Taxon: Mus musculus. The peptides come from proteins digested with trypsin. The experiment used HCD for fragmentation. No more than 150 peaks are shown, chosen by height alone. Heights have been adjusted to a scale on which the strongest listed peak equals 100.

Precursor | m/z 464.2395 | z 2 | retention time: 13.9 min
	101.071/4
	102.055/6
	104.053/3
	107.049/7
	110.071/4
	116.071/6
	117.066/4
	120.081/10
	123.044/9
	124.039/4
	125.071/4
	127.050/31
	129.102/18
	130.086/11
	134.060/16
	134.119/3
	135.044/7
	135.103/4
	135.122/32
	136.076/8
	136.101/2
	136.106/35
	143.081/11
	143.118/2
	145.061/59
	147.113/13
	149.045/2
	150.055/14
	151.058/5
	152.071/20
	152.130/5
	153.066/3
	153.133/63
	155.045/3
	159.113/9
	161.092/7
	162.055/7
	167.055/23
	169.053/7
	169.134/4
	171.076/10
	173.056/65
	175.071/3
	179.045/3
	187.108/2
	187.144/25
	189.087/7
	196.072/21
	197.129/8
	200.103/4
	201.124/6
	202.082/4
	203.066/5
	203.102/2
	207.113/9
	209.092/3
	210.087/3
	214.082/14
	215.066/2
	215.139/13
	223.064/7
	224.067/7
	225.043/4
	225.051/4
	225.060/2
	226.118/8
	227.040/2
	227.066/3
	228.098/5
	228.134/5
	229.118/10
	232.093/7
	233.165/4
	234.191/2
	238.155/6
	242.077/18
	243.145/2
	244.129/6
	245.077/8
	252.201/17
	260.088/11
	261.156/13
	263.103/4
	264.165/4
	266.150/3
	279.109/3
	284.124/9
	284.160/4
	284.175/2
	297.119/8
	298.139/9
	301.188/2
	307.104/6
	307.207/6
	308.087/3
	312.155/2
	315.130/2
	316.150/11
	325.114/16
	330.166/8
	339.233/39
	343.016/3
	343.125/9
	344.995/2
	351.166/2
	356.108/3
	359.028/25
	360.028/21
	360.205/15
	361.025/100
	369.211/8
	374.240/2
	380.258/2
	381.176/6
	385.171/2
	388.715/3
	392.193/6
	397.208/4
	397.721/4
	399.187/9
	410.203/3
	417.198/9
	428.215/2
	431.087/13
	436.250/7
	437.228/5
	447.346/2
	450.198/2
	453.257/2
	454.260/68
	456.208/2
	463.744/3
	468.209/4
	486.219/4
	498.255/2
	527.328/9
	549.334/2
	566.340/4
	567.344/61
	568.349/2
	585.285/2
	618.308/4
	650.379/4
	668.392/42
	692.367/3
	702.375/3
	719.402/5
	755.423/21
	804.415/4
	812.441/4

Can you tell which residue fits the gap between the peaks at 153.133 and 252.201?
The spacing of 99.068 matches valine (V), whose residue mass is 99.068.

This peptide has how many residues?
9 residues.

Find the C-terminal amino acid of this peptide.
That is lysine (K).

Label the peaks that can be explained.
153.13 y1+, 252.20 y2+, 339.23 y3+, 454.26 y4+, 567.34 y5+, 284.18 y5++, 668.39 y6+, 755.42 y7+, 812.44 y8+, 173.06 b2+, 260.09 b3+, 135.12 y1-H2O+, 136.11 y1-NH3+, 234.19 y2-H2O+, 436.25 y4-H2O+, 549.33 y5-H2O+, 650.38 y6-H2O+, 369.21 y7-H2O++, 397.72 y8-H2O++, 155.05 b2-H2O+, 242.08 b3-H2O+, 343.13 b4-H2O+, 456.21 b5-H2O+, 145.06 a2+, 232.09 a3+, 298.14 internal IDS-H2O, 312.16 internal TID-H2O, 316.15 internal IDS, 330.17 internal TID, 417.20 internal STID, 568.35 y5+ 13C

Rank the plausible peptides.
  DGSTIDSVK[+6.0201] (confident)

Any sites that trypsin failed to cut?
None were missed.